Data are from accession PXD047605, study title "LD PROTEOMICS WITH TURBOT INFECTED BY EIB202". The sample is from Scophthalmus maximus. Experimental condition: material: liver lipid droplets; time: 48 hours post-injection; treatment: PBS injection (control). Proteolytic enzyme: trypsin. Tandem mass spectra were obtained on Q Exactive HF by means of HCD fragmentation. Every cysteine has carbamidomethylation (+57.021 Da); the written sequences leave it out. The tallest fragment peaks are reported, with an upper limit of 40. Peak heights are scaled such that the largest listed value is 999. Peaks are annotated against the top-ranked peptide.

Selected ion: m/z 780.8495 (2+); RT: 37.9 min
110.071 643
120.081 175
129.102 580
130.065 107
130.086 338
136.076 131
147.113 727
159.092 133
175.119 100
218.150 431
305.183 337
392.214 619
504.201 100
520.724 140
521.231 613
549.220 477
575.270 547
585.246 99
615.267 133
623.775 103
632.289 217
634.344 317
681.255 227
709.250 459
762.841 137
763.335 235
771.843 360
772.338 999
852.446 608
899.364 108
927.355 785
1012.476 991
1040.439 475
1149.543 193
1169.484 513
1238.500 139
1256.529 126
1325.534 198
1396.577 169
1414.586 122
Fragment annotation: y1 +K at 147.113, y2 +A at 218.150, y3 +S at 305.183, y4 +S at 392.214, y6 +LE at 634.344, y8 +AF at 852.446, y9 +C at 1012.476, y10 +H at 1149.543, y10²⁺ at 575.270, y11²⁺ +N at 632.289, b4 at 549.220, b5 +C at 709.250, b7 +AF at 927.355, b8 +L at 1040.439, b8²⁺ at 520.724, b9 +E at 1169.484, b9²⁺ at 585.246, b12 +SSA at 1414.586, y1-H2O at 129.102, y1-NH3 at 130.086, y11-NH3²⁺ at 623.775, b10-H2O at 1238.500, b11-H2O at 1325.534, b12-H2O at 1396.577, a5 at 681.255, a7 at 899.364, prec-H2O²⁺ at 771.843, prec-NH3²⁺ at 772.338, imm H at 110.071, imm F at 120.081, imm W at 159.092
Interpretation: (-17.03)-QWNHCAFLESSAK
Confidence in the match: 99%
Calculated monoisotopic mass: 1559.6827 Da; Mass error: +1.1 ppm; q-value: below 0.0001; Source protein: Ras-related protein Rap-1b (LOC118309303, A0A2U9BFL6); Taxon: Scophthalmus maximus; Measured neutral mass: 1559.684 Da